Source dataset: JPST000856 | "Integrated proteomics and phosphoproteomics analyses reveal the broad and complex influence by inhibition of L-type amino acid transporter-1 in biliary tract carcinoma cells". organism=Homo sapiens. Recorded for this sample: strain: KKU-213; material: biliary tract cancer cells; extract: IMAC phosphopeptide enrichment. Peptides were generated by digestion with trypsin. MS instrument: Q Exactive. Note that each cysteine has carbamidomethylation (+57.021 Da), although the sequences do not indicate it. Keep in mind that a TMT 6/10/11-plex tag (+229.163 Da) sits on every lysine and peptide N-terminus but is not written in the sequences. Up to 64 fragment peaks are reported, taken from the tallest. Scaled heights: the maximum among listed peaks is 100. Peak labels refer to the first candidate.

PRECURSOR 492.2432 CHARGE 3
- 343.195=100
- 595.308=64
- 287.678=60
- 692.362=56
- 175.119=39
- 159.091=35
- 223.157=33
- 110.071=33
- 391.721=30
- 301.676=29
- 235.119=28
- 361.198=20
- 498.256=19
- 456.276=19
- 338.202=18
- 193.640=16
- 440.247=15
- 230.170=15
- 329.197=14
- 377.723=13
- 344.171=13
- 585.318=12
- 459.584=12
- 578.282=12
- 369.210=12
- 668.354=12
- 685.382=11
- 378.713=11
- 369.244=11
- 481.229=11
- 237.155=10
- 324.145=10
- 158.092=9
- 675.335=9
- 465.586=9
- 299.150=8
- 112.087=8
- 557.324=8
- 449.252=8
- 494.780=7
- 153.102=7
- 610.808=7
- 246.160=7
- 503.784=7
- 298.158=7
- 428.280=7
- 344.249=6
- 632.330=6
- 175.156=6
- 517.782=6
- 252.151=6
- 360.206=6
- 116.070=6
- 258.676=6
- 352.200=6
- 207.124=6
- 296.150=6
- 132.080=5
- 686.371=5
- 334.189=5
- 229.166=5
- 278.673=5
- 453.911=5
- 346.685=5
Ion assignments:
mz,ion
175.119,y1
361.198,y2
498.256,y3
595.308,y4
298.158,y4²⁺
692.362,y5
346.685,y5²⁺
193.640,b1²⁺
237.155,b2²⁺
301.676,b3²⁺
158.092,y1-NH3
344.171,y2-NH3
481.229,y3-NH3
578.282,y4-NH3
675.335,y5-NH3
456.276,b2-NH3
585.318,b3-NH3
685.382,b4-H3PO4
343.195,b4-H3PO4²⁺
391.721,b5-H3PO4²⁺
440.247,b6-H3PO4²⁺
459.584,precursor-H3PO4³⁺
207.124,int(PH-CO)
235.119,int(PH)
296.150,int(HW-CO)
324.145,int(HW)
110.071,Imm-H
112.087,Imm-R-NH3
159.091,Imm-W
230.170,tag ion
Candidate sequences: {"RSET[+79.9663]PPHWR": "99%"}
Modified residues: phosphorylation on T4 | Molecular formula: C59[13C]4H97N19[15N]O19P | Precursor mass error: -0.2 ppm | Matched intensity: 66% | Protein: Peptidyl-prolyl cis-trans isomerase G (PPIG, Q13427) | Residues: 355-363 | Organism: Homo sapiens | Neutral mass: 1473.708 Da | Residues whose order the peaks leave open: none